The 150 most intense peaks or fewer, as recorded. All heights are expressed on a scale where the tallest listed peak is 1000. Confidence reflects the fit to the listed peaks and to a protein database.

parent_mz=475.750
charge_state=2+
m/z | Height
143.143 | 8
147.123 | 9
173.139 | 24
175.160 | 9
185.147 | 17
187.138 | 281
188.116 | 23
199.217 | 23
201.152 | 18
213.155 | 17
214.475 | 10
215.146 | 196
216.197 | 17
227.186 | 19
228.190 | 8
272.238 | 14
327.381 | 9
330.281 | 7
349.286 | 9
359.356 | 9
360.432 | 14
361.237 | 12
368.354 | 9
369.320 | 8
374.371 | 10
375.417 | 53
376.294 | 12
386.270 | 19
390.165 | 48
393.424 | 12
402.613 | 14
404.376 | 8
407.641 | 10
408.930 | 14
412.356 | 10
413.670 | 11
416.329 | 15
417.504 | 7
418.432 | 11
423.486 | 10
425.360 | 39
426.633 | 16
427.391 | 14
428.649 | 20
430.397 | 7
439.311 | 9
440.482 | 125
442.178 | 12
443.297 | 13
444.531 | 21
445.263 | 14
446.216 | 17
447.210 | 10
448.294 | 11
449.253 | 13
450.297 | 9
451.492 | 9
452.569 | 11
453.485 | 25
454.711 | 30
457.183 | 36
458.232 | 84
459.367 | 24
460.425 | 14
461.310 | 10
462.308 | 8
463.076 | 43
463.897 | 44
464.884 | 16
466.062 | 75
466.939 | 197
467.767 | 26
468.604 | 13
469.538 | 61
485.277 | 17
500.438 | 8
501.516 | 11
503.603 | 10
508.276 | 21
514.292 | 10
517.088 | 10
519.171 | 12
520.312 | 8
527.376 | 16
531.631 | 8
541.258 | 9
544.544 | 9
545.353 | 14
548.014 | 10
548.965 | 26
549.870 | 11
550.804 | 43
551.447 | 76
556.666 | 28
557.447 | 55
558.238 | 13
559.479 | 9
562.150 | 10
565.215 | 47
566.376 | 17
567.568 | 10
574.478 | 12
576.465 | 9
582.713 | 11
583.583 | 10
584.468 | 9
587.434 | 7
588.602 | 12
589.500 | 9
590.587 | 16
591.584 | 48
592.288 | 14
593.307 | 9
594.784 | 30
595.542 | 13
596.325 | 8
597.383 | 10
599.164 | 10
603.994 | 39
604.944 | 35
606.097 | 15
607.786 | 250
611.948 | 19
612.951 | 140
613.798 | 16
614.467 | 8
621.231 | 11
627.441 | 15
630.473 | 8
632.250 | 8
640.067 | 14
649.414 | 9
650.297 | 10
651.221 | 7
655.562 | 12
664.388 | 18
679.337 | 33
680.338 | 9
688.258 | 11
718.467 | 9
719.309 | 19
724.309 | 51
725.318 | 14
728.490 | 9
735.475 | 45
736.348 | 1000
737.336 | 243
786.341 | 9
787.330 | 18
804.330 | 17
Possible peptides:
#1 TLGNGDFVK (confidence 0.99)
Modifications: none
Elemental formula: C42H67N11O14
Calculated monoisotopic mass: 949.4869 Da
Bond coverage: 4 of 8
Measured neutral mass: 949.485 Da
Residues the ladder does not order: T1-L2, N4-G5, F7-K9
Peak identities: 187.14 is a2, 215.15 is b2, 508.28 is y4, 558.24 is b6, 679.34 is y6, 680.34 is y6 13C, 719.31 is y7-NH3, 736.35 is y7, 787.33 is b8-NH3

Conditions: Source organism: Magallana gigas. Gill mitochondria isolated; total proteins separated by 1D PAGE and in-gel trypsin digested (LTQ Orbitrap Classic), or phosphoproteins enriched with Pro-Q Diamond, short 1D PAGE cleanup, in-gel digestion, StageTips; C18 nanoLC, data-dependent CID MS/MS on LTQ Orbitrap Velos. The sample: material: gill mitochondria; extract: phosphoprotein-enriched mitochondrial proteins. The protease used was trypsin.